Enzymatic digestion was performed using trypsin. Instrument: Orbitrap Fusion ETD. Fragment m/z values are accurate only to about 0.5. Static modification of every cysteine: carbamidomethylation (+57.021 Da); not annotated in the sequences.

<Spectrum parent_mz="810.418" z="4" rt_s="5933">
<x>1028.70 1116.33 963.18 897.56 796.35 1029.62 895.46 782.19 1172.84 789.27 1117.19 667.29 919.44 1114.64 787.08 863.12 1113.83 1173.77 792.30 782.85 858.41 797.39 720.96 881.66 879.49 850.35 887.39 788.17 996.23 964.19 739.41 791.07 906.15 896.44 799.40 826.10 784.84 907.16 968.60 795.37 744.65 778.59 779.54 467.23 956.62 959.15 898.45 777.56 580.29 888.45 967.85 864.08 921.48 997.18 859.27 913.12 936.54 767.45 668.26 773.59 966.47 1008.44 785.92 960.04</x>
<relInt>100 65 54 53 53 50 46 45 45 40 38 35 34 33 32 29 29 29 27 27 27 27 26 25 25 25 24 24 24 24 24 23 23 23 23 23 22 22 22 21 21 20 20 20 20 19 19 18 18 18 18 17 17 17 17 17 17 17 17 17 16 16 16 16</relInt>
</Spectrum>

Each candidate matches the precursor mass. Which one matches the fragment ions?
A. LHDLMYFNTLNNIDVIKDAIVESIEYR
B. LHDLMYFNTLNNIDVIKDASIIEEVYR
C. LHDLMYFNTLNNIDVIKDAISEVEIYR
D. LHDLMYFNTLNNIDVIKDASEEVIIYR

A

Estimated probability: 0.99
Interpreted peaks:
467.23 y(3)
580.29 y(4)
667.29 y(5)
796.35 y(6)
895.46 y(7)
1008.44 y(8)
996.23 y(17)(2+)
795.37 b(13)(2+)
959.15 b(16)(2+)
1116.33 b(19)(2+)
1172.84 b(20)(2+)
782.19 b(20)(3+)
668.26 y(5) 13C
797.39 y(6) 13C
896.44 y(7) 13C